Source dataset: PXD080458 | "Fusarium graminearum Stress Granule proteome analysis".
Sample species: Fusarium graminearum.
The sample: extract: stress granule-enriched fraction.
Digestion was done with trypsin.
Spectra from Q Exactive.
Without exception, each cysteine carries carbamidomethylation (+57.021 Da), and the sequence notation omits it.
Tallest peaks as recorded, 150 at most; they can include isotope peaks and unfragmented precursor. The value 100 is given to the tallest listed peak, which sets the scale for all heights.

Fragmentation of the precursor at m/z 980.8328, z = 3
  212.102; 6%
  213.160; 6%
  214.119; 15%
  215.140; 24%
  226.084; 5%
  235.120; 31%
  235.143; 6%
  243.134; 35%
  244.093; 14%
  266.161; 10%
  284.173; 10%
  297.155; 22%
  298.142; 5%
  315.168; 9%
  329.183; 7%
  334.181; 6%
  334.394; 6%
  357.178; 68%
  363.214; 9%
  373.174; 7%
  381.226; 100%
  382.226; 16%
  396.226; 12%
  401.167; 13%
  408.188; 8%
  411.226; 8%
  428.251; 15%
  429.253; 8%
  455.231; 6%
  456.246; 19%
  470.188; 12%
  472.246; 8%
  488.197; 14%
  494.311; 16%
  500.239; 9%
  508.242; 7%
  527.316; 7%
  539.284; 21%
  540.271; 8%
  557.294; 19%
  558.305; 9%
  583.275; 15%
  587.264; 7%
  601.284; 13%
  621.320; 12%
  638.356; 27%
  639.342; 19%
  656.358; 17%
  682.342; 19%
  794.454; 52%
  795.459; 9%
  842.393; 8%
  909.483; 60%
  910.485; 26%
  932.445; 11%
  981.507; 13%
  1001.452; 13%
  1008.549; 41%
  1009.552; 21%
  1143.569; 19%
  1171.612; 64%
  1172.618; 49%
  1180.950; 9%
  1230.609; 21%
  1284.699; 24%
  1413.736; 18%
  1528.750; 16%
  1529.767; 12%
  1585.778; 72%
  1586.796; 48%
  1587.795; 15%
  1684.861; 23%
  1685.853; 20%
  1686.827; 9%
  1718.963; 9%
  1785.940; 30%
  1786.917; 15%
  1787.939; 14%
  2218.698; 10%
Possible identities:
1. LENVTVLGDDVTVGDEIYVN(deam)GGSVLPHK [99%]
Modifications: deamidation on N20
Calculated mass: 2939.4764 Da
Precursor mass error: +0.1 ppm
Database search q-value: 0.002
Protein: Mannose-1-phosphate guanyltransferase (MPG1, Q4I1Y5)
Protein positions: 324-351
Species: Gibberella zeae
Neutral mass: 2939.477 Da
Order not shown by the fragments: L1-E2, L7-T12, G21-V24, H27-K28
Ions assigned:
- 213.160: VL internal
- 214.119: NV internal
- 215.140: a2+
- 226.084: EN-H2O internal
- 235.120: PH internal
- 243.134: b2+
- 244.093: EN internal
- 266.161: y2-H2O+
- 284.173: y2+
- 297.155: NVT-H2O internal
- 315.168: NVT internal
- 329.183: a3+
- 357.178: b3+
- 363.214: y3-H2O+
- 373.174: TVGD internal
- 381.226: y3+
- 382.226: y3+ isotope
- 401.167: LGDD internal
- 428.251: a4+
- 429.253: a4+ isotope
- 456.246: b4+
- 494.311: y4+
- 539.284: b5-H2O+
- 540.271: b5-NH3+
- 557.294: b5+
- 638.356: b6-H2O+
- 639.342: b6-NH3+
- 656.358: b6+
- 794.454: y8+
- 795.459: y8+ isotope
- 909.483: y9+
- 910.485: y9+ isotope
- 1008.549: y10+
- 1009.552: y10+ isotope
- 1171.612: y11+
- 1172.618: y11+ isotope
- 1284.699: y12+
- 1413.736: y13+
- 1528.750: y14+
- 1585.778: y15+
- 1684.861: y16+
- 1685.853: y16+ isotope